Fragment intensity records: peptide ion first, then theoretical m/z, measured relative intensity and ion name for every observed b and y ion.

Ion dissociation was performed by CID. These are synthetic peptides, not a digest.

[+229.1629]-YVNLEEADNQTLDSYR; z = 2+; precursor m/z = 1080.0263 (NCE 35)
m/z=996.4745, h=100, assignment=y8
m/z=1163.5781, h=90, assignment=b8
m/z=425.2143, h=47, assignment=y3
m/z=977.5141, h=43, assignment=b6
m/z=848.4716, h=35, assignment=b5
m/z=1048.5513, h=32, assignment=b7
m/z=1734.8384, h=30, assignment=b13
m/z=606.3448, h=27, assignment=b3
m/z=393.2336, h=22, assignment=b1
m/z=719.4290, h=22, assignment=b4
m/z=492.3019, h=20, assignment=b2
m/z=1182.5386, h=20, assignment=y10
m/z=1311.5812, h=20, assignment=y11
m/z=1440.6238, h=14, assignment=y12
m/z=754.3730, h=13, assignment=y6
m/z=1111.5015, h=11, assignment=y9
m/z=1667.7507, h=11, assignment=y14
m/z=540.2413, h=8, assignment=y4
m/z=720.8155, h=8, assignment=y12++
m/z=1277.6211, h=7, assignment=b9
m/z=1405.6797, h=7, assignment=b10
m/z=1553.7078, h=7, assignment=y13
m/z=1766.8191, h=7, assignment=y15
m/z=656.2942, h=6, assignment=y11++
m/z=882.4316, h=6, assignment=y7
m/z=1984.9337, h=4, assignment=b15
m/z=1506.7274, h=3, assignment=b11
m/z=1619.8114, h=3, assignment=b12
m/z=653.3253, h=2, assignment=y5
m/z=777.3575, h=2, assignment=y13++
m/z=338.1823, h=1, assignment=y2
m/z=556.2543, h=1, assignment=y9++
m/z=591.7729, h=1, assignment=y10++
m/z=883.9132, h=1, assignment=y15++

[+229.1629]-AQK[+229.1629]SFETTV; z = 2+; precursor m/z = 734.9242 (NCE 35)
m/z=575.3370, h=100, assignment=b6++
m/z=676.3847, h=65, assignment=b8++
m/z=625.8609, h=42, assignment=b7++
m/z=510.8158, h=18, assignment=b5++
m/z=437.2816, h=8, assignment=b4++
m/z=1168.6411, h=6, assignment=y8
m/z=1040.5825, h=5, assignment=y7
m/z=1149.6669, h=5, assignment=b6
m/z=301.2073, h=4, assignment=b1
m/z=429.2659, h=4, assignment=b2
m/z=786.5238, h=4, assignment=b3
m/z=1020.6243, h=3, assignment=b5
m/z=584.8242, h=2, assignment=y8++
m/z=873.5558, h=2, assignment=b4
m/z=1250.7145, h=2, assignment=b7

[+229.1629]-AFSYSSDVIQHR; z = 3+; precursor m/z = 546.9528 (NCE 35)
m/z=535.3077, h=100, assignment=b3
m/z=440.2365, h=94, assignment=y3
m/z=553.3205, h=87, assignment=y4
m/z=698.3711, h=81, assignment=b4
m/z=987.4621, h=71, assignment=b7
m/z=767.4158, h=50, assignment=y6
m/z=652.3889, h=43, assignment=y5
m/z=427.7276, h=39, assignment=y7++
m/z=785.4031, h=35, assignment=b5
m/z=312.1779, h=33, assignment=y2
m/z=326.6981, h=33, assignment=y5++
m/z=854.4479, h=32, assignment=y7
m/z=471.2436, h=30, assignment=y8++
m/z=384.2116, h=29, assignment=y6++
m/z=1086.5305, h=25, assignment=b8
m/z=175.1190, h=16, assignment=y1
m/z=277.1639, h=14, assignment=y4++
m/z=448.2757, h=13, assignment=b2
m/z=732.8697, h=11, assignment=b11++
m/z=941.4799, h=11, assignment=y8
m/z=872.4351, h=10, assignment=b6
m/z=669.8255, h=5, assignment=y11++
m/z=1199.6146, h=5, assignment=b9
m/z=301.2073, h=4, assignment=b1
m/z=1327.6731, h=3, assignment=b10
m/z=220.6219, h=2, assignment=y3++
m/z=552.7753, h=1, assignment=y9++
m/z=596.2913, h=1, assignment=y10++

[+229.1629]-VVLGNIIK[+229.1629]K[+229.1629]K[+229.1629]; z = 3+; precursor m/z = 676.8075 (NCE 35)
m/z=850.5919, h=100, assignment=y9++
m/z=744.5157, h=46, assignment=y7++
m/z=801.0577, h=44, assignment=y8++
m/z=648.4444, h=39, assignment=b8++
m/z=376.2757, h=24, assignment=y1
m/z=541.3911, h=22, assignment=b3
m/z=329.2386, h=21, assignment=b1
m/z=428.3070, h=18, assignment=b2
m/z=658.9835, h=15, assignment=y5++
m/z=827.0734, h=15, assignment=b9++
m/z=545.8994, h=14, assignment=y3++
m/z=602.4414, h=14, assignment=y4++
m/z=733.5336, h=13, assignment=y2
m/z=938.6236, h=12, assignment=b7
m/z=825.5396, h=11, assignment=b6
m/z=712.4555, h=10, assignment=b5
m/z=716.0049, h=8, assignment=y6++
m/z=598.4125, h=6, assignment=b4
m/z=1090.7915, h=5, assignment=y3
m/z=1203.8756, h=3, assignment=y4
m/z=1295.8815, h=2, assignment=b8
m/z=367.2704, h=1, assignment=y2++

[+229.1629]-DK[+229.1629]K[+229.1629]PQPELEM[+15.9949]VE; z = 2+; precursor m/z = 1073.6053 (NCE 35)
m/z=877.0268, h=100, assignment=b9++
m/z=950.5445, h=62, assignment=b10++
m/z=1000.0787, h=62, assignment=b11++
m/z=755.9634, h=52, assignment=b7++
m/z=901.5103, h=49, assignment=y11++
m/z=812.5055, h=38, assignment=b8++
m/z=1284.8243, h=34, assignment=b5
m/z=862.3863, h=17, assignment=y7
m/z=1802.0134, h=9, assignment=y11
m/z=345.1971, h=8, assignment=b1
m/z=1087.4976, h=6, assignment=y9
m/z=702.4550, h=5, assignment=b2
m/z=990.4448, h=4, assignment=y8
m/z=1444.7555, h=3, assignment=y10
m/z=1510.9197, h=3, assignment=b7
m/z=691.4421, h=2, assignment=b6++
m/z=1753.0463, h=2, assignment=b9
m/z=523.2068, h=1, assignment=y4
m/z=1156.7657, h=1, assignment=b4
m/z=1624.0037, h=1, assignment=b8

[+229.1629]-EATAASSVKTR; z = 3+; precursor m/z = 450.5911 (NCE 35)
m/z=430.2499, h=100, assignment=b2
m/z=588.3271, h=100, assignment=b10++
m/z=602.3347, h=100, assignment=b4
m/z=404.2616, h=80, assignment=y3
m/z=175.1190, h=60, assignment=y1
m/z=374.7192, h=50, assignment=y7++
m/z=410.2378, h=50, assignment=y8++
m/z=503.3300, h=50, assignment=y4
m/z=590.3621, h=50, assignment=y5
m/z=673.3718, h=50, assignment=b5
m/z=677.3940, h=50, assignment=y6
m/z=276.1666, h=40, assignment=y2
m/z=339.2007, h=40, assignment=y6++
m/z=531.2976, h=40, assignment=b3
m/z=295.6847, h=30, assignment=y5++
m/z=252.1686, h=10, assignment=y4++
m/z=359.2128, h=10, assignment=b1
m/z=496.2802, h=10, assignment=y10++
m/z=748.4312, h=10, assignment=y7
m/z=760.4039, h=10, assignment=b6

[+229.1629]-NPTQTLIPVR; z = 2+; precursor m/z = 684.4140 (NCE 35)
m/z=1024.6150, h=100, assignment=y9
m/z=997.5880, h=53, assignment=b7
m/z=344.2131, h=51, assignment=b1
m/z=884.5039, h=30, assignment=b6
m/z=371.2401, h=24, assignment=y3
m/z=1193.7091, h=11, assignment=b9
m/z=771.4199, h=10, assignment=b5
m/z=698.4559, h=9, assignment=y6
m/z=670.3721, h=8, assignment=b4
m/z=484.3242, h=7, assignment=y4
m/z=597.4083, h=6, assignment=y5
m/z=826.5145, h=6, assignment=y7
m/z=542.3136, h=5, assignment=b3
m/z=927.5622, h=5, assignment=y8
m/z=299.2078, h=3, assignment=y5++
m/z=441.2659, h=2, assignment=b2
m/z=1094.6407, h=2, assignment=b8

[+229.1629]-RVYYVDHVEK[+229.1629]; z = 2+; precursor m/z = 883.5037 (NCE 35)
m/z=1025.5618, h=100, assignment=b6
m/z=741.4457, h=98, assignment=y4
m/z=376.2757, h=12, assignment=y1
m/z=505.3183, h=12, assignment=y2
m/z=1390.7317, h=10, assignment=b9
m/z=856.4726, h=8, assignment=y5
m/z=604.3867, h=6, assignment=y3
m/z=910.5348, h=5, assignment=b5
m/z=1261.6891, h=5, assignment=b8
m/z=386.2713, h=4, assignment=b1
m/z=811.4664, h=4, assignment=b4
m/z=1162.6206, h=4, assignment=b7
m/z=1380.7361, h=4, assignment=y9
m/z=1118.6044, h=3, assignment=y7
m/z=1281.6677, h=3, assignment=y8
m/z=631.3481, h=2, assignment=b8++
m/z=695.8694, h=2, assignment=b9++
m/z=955.5410, h=2, assignment=y6
m/z=485.3397, h=1, assignment=b2
m/z=513.2845, h=1, assignment=b6++
m/z=581.8140, h=1, assignment=b7++
m/z=648.4031, h=1, assignment=b3

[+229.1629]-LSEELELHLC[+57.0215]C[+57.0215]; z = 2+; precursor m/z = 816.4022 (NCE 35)
m/z=727.3815, h=100, assignment=b10++
m/z=590.8242, h=93, assignment=b8++
m/z=1043.5822, h=90, assignment=b7
m/z=801.4556, h=85, assignment=b5
m/z=930.4982, h=81, assignment=b6
m/z=647.3662, h=50, assignment=b9++
m/z=702.3062, h=40, assignment=y5
m/z=1180.6411, h=37, assignment=b8
m/z=589.2221, h=31, assignment=y4
m/z=688.3715, h=25, assignment=b4
m/z=1293.7252, h=24, assignment=b9
m/z=944.4329, h=20, assignment=y7
m/z=339.0791, h=17, assignment=y2
m/z=452.1632, h=15, assignment=y3
m/z=831.3488, h=14, assignment=y6
m/z=343.2543, h=11, assignment=b1
m/z=1073.4755, h=11, assignment=y8
m/z=645.2787, h=10, assignment=y10++
m/z=537.2413, h=9, assignment=y8++
m/z=559.3289, h=9, assignment=b3
m/z=601.7626, h=9, assignment=y9++
m/z=472.7201, h=8, assignment=y7++
m/z=430.2863, h=6, assignment=b2
m/z=1202.5181, h=4, assignment=y9
m/z=1289.5500, h=4, assignment=y10
m/z=416.1780, h=2, assignment=y6++
m/z=351.6567, h=1, assignment=y5++

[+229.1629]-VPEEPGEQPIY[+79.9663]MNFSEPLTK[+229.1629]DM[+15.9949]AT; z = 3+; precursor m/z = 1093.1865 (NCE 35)
m/z=1121.6074, h=100, assignment=y8
m/z=684.3766, h=70, assignment=b4
m/z=967.4934, h=56, assignment=b7
m/z=561.3073, h=46, assignment=y8++
m/z=1413.1973, h=46, assignment=b20++
m/z=1095.5520, h=43, assignment=b8
m/z=1305.6888, h=41, assignment=b10
m/z=986.9354, h=37, assignment=y14++
m/z=1297.5916, h=37, assignment=y20++
m/z=1475.1605, h=33, assignment=y23++
m/z=911.4705, h=28, assignment=y6
m/z=1337.6820, h=24, assignment=y10
m/z=1548.7185, h=20, assignment=b11
m/z=1043.4774, h=19, assignment=y15++
m/z=810.4229, h=17, assignment=y5
m/z=555.3340, h=15, assignment=b3
m/z=1024.5546, h=15, assignment=y7
m/z=1156.0331, h=15, assignment=y17++
m/z=1250.6500, h=15, assignment=y9
m/z=329.2386, h=13, assignment=b1
m/z=1470.7108, h=13, assignment=b21++
m/z=669.3447, h=11, assignment=y10++
m/z=742.8788, h=11, assignment=y11++
m/z=865.4205, h=11, assignment=y13++
m/z=799.9003, h=9, assignment=y12++
m/z=453.1650, h=7, assignment=y4
m/z=625.8286, h=7, assignment=y9++
m/z=1679.7589, h=7, assignment=b12
m/z=838.4508, h=6, assignment=b6
m/z=1484.7504, h=6, assignment=y11
m/z=1598.7933, h=6, assignment=y12
m/z=1793.8019, h=6, assignment=b13
m/z=1192.6047, h=4, assignment=b9
m/z=1220.5543, h=4, assignment=y18++
m/z=1729.8339, h=4, assignment=y13
m/z=1940.8702, h=4, assignment=b14
m/z=1249.0651, h=2, assignment=y19++
m/z=1362.1128, h=2, assignment=y21++

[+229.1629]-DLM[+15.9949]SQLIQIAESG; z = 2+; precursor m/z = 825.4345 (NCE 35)
m/z=1046.5753, h=100, assignment=b7
m/z=1174.6339, h=49, assignment=b8
m/z=604.2937, h=46, assignment=y6
m/z=1287.7180, h=46, assignment=b9
m/z=933.4913, h=29, assignment=b6
m/z=717.3777, h=26, assignment=y7
m/z=605.3166, h=23, assignment=b3
m/z=692.3486, h=20, assignment=b4
m/z=476.2351, h=14, assignment=y5
m/z=1358.7551, h=14, assignment=b10
m/z=345.1971, h=11, assignment=b1
m/z=363.1510, h=11, assignment=y4
m/z=458.2812, h=9, assignment=b2
m/z=1045.5524, h=9, assignment=y10
m/z=958.5204, h=6, assignment=y9
m/z=1305.6719, h=6, assignment=y12
m/z=1192.5878, h=3, assignment=y11

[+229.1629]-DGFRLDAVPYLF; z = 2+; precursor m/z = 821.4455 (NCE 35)
m/z=738.9061, h=100, assignment=b11++
m/z=682.3640, h=78, assignment=b10++
m/z=1103.6046, h=57, assignment=b8
m/z=467.2532, h=31, assignment=b6++
m/z=552.3060, h=24, assignment=b8++
m/z=539.2864, h=20, assignment=y4
m/z=933.4991, h=17, assignment=b6
m/z=600.8323, h=12, assignment=b9++
m/z=1004.5363, h=12, assignment=b7
m/z=502.7718, h=10, assignment=b7++
m/z=1297.6940, h=8, assignment=y11
m/z=1363.7208, h=7, assignment=b10
m/z=345.1971, h=5, assignment=b1
m/z=705.3881, h=5, assignment=b4
m/z=638.3548, h=4, assignment=y5
m/z=709.3920, h=3, assignment=y6
m/z=279.1703, h=2, assignment=y2
m/z=442.2336, h=2, assignment=y3
m/z=620.8398, h=2, assignment=y10++
m/z=402.2186, h=1, assignment=b2
m/z=547.3057, h=1, assignment=y9++
m/z=549.2870, h=1, assignment=b3
m/z=649.3506, h=1, assignment=y11++
m/z=1240.6725, h=1, assignment=y10

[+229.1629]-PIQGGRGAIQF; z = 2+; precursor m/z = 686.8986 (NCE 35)
m/z=604.3591, h=100, assignment=b10++
m/z=440.3070, h=45, assignment=b2
m/z=540.3298, h=29, assignment=b9++
m/z=805.4315, h=28, assignment=y8
m/z=933.4901, h=27, assignment=y9
m/z=568.3656, h=22, assignment=b3
m/z=1079.6523, h=15, assignment=b9
m/z=483.7878, h=14, assignment=b8++
m/z=419.7585, h=9, assignment=b6++
m/z=1046.5741, h=9, assignment=y10
m/z=625.3871, h=8, assignment=b4
m/z=838.5096, h=7, assignment=b6
m/z=966.5682, h=7, assignment=b8
m/z=294.1448, h=5, assignment=y2
m/z=448.2692, h=5, assignment=b7++
m/z=748.4100, h=5, assignment=y7
m/z=523.7907, h=2, assignment=y10++
m/z=407.2289, h=1, assignment=y3
m/z=478.2660, h=1, assignment=y4